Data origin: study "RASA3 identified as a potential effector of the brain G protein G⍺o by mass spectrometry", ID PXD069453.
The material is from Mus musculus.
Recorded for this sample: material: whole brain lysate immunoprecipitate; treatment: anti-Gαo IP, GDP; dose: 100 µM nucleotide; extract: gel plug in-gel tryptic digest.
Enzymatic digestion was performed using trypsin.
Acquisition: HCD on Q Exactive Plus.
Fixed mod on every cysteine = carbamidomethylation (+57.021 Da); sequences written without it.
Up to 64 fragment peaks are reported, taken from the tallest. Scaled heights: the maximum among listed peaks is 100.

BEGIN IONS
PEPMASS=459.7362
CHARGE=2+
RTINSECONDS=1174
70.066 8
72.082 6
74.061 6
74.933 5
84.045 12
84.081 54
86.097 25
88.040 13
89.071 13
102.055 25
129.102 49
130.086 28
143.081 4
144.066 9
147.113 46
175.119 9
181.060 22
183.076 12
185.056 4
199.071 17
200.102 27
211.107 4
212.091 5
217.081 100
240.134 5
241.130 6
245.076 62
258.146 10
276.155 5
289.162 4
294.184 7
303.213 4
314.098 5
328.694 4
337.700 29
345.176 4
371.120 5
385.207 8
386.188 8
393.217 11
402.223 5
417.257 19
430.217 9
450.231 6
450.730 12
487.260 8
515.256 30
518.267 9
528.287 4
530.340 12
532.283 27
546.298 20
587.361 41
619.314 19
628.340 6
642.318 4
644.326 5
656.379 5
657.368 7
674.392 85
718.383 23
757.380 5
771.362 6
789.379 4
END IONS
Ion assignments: {"84.045": "E-H2O immonium", "84.081": "K-NH3 immonium", "86.097": "L/I immonium", "88.040": "a1", "102.055": "E immonium", "129.102": "y1-H2O", "130.086": "y1-NH3", "147.113": "y1", "217.081": "a2", "240.134": "SGL-H2O internal", "245.076": "b2", "258.146": "SGL internal", "294.184": "y5++", "303.213": "y2", "314.098": "b3-H2O", "328.694": "y6-H2O++", "337.700": "y6++", "371.120": "b4-H2O", "393.217": "y7-H2O++", "402.223": "y7++", "417.257": "y3", "450.730": "precursor-H2O++", "530.340": "y4", "587.361": "y5", "656.379": "y6-H2O", "657.368": "y6-NH3", "674.392": "y6"}
Proposed peptides:
- DESGLNRK (almost certain, 99%)
Mods: none; Precursor mass error: +1.3 ppm; Share of listed intensity explained: 65%; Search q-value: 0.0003; Neutral mass: 917.458 Da